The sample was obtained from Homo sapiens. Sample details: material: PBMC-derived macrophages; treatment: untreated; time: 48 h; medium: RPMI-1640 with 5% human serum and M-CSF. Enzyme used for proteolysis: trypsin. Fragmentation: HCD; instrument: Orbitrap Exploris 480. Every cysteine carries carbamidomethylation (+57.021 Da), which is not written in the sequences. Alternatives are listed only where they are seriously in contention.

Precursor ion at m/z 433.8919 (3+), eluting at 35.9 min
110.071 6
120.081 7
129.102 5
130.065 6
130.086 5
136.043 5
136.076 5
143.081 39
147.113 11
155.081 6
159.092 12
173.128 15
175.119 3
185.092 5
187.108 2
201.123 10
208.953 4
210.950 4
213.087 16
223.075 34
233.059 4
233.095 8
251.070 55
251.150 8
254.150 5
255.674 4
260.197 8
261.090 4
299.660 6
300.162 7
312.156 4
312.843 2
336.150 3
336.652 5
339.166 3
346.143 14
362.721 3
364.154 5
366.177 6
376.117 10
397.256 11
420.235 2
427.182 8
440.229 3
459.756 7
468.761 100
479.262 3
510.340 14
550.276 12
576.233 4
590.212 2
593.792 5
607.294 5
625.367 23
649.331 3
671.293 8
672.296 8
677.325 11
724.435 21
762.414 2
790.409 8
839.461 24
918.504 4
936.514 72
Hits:
1) ISEMALEHELK (confidence 0.90)
Modified residues: none
Chemical formula: C56H94N14O19S
Monoisotopic mass: 1298.6540 Da
Precursor error: -0.1 ppm
Organism: Homo sapiens
Observed mass: 1298.654 Da
Matched peaks:
ion	m/z
Imm-H	110.07
y1-H2O	129.10
y1-NH3	130.09
y1	147.11
a2	173.13
b2	201.12
y2	260.20
b3-H2O	312.16
y7 2+	420.24
y9 2+	550.28
y10 2+	593.79
y7	839.46